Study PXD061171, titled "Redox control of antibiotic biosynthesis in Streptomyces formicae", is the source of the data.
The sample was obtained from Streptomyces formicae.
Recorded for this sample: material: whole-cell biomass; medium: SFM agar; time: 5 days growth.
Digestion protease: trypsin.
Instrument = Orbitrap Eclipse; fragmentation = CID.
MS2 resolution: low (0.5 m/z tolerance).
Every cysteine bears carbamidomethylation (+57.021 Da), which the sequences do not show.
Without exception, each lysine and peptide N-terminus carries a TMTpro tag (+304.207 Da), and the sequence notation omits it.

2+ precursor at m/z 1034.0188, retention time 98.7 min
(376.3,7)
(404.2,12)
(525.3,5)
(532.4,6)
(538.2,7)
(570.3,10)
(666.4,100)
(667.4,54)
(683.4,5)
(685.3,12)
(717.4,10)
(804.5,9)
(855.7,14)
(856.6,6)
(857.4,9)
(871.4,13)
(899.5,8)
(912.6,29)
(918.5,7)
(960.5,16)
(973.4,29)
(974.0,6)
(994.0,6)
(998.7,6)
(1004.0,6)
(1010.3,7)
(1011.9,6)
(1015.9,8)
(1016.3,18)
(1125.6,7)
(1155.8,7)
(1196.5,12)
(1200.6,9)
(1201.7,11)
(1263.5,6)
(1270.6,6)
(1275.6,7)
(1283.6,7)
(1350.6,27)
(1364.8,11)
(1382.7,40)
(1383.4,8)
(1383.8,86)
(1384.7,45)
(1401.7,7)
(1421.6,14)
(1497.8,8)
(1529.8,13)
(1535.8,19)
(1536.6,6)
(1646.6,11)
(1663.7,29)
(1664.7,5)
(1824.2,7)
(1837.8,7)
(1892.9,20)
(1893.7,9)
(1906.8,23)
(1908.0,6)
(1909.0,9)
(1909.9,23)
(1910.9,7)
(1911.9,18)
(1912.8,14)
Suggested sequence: VQNASNMFSVFFTDR
Probability correct: 99%
Other candidates: none close
Chemical formula: C86[13C]7H140N22[15N]2O27S
Matched intensity: 30%
Cleavages seen: 11 of 14
Protein match: Glutamate-1-semialdehyde 2,1-aminomutase (hemL, A0A291QDP8)
Location: 312-326
Protein's organism: Streptomyces formicae
Neutral mass: 2066.023 Da
Peak identities:
ion	m/z
a1	376.3
b1	404.2
b2	532.4
y4	538.2
y5	685.3
b4	717.4
b5	804.5
y7	871.4
b6	918.5
b8	1196.5
y10	1263.5
b9	1283.6
y11	1350.6
b10-H2O	1364.8
b10	1382.7
y12	1421.6
b11	1529.8
y13	1535.8
y14	1663.7
y14+i	1664.7
b14	1892.9
b14+i	1893.7